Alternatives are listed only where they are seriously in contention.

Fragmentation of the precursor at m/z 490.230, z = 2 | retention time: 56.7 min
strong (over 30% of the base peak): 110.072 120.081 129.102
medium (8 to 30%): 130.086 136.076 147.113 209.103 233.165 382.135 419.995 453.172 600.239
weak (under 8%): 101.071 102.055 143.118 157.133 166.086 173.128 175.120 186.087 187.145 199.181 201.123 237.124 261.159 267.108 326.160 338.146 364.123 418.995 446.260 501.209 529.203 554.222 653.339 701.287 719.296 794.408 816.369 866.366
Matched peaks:
immonium F	120.081
immonium H	110.072
a2	233.165
internal DEH	382.135
internal DEHA	453.172
internal HA	209.103
internal EH	267.108
y1	166.086
internal FDEH	529.203
y6-H2O	701.287
internal DEH-H2O	364.123
b2	261.159
y6	719.296
internal EHA	338.146
immonium E	102.055
y7	866.366
Peptide matches:
* LFDEHATF, 0.35
* none of these, 0.65
Observed mass: 978.445 Da

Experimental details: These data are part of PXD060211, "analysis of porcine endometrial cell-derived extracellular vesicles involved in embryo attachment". This one is from Sus scrofa domesticus. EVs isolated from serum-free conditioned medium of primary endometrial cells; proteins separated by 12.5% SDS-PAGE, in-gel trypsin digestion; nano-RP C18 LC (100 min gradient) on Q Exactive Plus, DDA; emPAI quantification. Recorded for this sample: strain: primary endometrial cells; material: extracellular vesicles from cell culture medium; medium: DMEM without fetal bovine serum. Digestion protease: trypsin.